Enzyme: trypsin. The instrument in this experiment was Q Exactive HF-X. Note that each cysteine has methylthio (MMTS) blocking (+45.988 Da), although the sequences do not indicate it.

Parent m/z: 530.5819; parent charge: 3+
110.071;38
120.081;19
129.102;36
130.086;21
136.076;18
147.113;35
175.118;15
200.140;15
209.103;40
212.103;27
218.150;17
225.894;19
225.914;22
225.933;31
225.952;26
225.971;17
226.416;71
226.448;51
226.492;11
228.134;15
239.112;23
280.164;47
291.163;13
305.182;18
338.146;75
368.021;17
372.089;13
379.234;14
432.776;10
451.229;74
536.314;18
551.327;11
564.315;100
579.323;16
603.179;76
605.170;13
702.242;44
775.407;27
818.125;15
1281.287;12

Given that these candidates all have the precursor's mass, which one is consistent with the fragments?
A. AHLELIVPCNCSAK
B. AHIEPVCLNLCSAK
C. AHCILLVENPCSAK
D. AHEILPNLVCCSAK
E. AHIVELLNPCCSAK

Option D. Series b and y, matched ions: 6 for A, 5 for B, 4 for C, 10 for D and 5 for E.

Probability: 99%
Peak annotations:
110.07,H immonium
129.10,y1-H2O
130.09,y1-NH3
147.11,y1
200.14,y2-H2O
209.10,b2
212.10,internal PN
218.15,y2
228.13,internal NL
305.18,y3
338.15,b3
451.23,b4
564.32,b5
603.18,y5
702.24,y6
775.41,b7